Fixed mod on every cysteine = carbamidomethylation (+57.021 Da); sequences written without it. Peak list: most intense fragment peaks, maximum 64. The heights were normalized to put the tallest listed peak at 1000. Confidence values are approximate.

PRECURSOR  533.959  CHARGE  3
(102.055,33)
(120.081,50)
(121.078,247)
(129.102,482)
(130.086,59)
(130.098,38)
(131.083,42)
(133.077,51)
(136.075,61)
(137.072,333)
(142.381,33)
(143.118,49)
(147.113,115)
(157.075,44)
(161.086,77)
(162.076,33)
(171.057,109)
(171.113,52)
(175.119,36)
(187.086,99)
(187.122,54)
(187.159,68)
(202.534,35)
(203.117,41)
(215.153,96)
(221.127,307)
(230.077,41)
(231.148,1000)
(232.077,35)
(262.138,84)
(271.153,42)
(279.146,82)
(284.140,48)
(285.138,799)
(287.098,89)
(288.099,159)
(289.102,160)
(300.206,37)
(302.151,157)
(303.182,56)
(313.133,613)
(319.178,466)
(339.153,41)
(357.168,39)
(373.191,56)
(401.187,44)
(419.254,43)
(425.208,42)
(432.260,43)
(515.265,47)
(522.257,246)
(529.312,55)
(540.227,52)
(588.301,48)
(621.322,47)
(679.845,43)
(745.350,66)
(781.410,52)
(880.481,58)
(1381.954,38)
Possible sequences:
  IKPPTDEVVVPYDK [highly likely]
PTMs: none
Matched intensity: 17%
Source protein: UTP--glucose-1-phosphate uridylyltransferase (LOC112290168, A0A2K1L6A2)
Protein positions: 58-71
Species: Physcomitrium patens
Neutral mass: 1598.855 Da
Stretches of unproven order: I1-K2, P3-E7
Peaks accounted for: {"y1-18": 129.102, "y4": 522.257, "y1": 147.113, "y2": 262.138, "imm. Y": 136.075, "y1-17": 130.086, "b8": 880.481, "b7": 781.410, "y5": 621.322, "y12^2+": 679.845, "y3": 425.208, "imm. E": 102.055}

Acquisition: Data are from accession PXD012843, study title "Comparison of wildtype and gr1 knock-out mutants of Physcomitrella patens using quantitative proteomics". Material from Physcomitrium patens was analysed. The study asks how loss of the plastid/mitochondrial glutathione reductase GR1 affects the moss proteome and redox balance. Wild-type background (redox sensor line) and gr1 knockout protonema were metabolically labelled with 15N and mixed, under low light or after 1 h of high light, with one label swap per light condition. Conditions of this sample: material: protonema; treatment: high light; time: 1 h; mixed genotypes: wild type background (plastid roGFP2 sensor line) and gr1 knockout. Digested with trypsin. The mass spectrometer used was Q Exactive, with HCD as the fragmentation method.